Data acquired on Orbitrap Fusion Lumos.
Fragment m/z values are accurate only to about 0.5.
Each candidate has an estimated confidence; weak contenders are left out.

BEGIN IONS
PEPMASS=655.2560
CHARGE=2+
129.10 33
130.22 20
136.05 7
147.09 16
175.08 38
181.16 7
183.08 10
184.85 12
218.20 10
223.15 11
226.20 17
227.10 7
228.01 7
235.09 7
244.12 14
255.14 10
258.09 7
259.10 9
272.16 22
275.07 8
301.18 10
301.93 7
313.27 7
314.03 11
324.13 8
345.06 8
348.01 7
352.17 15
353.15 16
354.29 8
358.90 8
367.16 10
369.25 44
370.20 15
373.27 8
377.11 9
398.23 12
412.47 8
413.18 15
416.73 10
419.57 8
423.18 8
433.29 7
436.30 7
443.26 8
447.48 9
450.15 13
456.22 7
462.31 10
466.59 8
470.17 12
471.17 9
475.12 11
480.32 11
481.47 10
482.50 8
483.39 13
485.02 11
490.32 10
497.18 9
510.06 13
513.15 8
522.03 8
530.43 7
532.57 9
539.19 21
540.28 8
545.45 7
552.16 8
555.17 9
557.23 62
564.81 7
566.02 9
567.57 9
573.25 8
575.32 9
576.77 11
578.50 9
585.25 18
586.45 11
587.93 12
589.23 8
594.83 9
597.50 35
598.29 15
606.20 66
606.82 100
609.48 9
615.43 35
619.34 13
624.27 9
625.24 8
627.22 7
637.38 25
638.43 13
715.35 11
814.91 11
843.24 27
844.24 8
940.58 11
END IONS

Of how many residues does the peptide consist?
Residues: 10.

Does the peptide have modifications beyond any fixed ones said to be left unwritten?
Yes, this peptide has phosphorylation on S4.

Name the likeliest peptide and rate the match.
1. RDES[Phospho]DEEPPR 0.99

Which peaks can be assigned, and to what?
y1 (175.08), y3 (369.25), y5 (627.22), b4-H3PO4 (470.17), b5-H3PO4 (585.25), b7-H3PO4 (843.24), a1 (129.10), a2 (244.12), a3 (373.27), b2-NH3 or y2-NH3 (255.14), b2 or y2 (272.16), parent-H3PO4++ (606.20), y3 isotope (370.20), b7-H3PO4 isotope (844.24)